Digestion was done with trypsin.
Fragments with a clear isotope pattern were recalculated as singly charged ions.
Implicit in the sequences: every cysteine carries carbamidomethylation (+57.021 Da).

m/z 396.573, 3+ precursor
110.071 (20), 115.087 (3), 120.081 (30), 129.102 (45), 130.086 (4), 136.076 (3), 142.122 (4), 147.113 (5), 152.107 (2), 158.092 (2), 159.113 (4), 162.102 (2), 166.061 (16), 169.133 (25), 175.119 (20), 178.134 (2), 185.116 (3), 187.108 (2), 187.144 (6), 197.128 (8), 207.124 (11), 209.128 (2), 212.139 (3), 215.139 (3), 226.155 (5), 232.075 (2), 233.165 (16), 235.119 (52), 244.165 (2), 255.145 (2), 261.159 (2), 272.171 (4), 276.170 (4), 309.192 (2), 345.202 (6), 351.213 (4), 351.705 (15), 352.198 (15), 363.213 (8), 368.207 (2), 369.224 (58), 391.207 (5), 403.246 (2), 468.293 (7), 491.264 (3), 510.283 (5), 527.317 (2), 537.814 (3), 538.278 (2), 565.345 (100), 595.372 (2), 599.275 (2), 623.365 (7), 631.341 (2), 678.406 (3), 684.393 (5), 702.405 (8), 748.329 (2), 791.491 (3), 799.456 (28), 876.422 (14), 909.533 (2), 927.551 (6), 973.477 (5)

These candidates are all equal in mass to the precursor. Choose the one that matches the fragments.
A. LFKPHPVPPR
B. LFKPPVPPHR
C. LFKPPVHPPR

A
A count of matched b and y ions gives 13 for A, 7 for B and 10 for C.

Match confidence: 99%
Peaks accounted for: 110.071 [Imm-H], 120.081 [Imm-F], 158.092 [y1-NH3+], 169.133 [PV-CO internal], 175.119 [y1+], 185.116 [y3++], 197.128 [PV internal], 207.124 [PH-CO internal], 226.155 [KP internal], 233.165 [a2+], 235.119 [PH internal], 255.145 [y2-NH3+], 261.159 [b2+], 272.171 [y2+], 276.170 [FK internal], 351.213 [y3-H2O+], 351.705 [y6++], 352.198 [y3-NH3+], 363.213 [KPH internal], 369.224 [y3+], 468.293 [y4+], 510.283 [FKPH internal], 537.814 [y9++], 565.345 [y5+], 595.372 [a5+], 623.365 [b5+], 702.405 [y6+], 799.456 [y7+], 927.551 [y8+]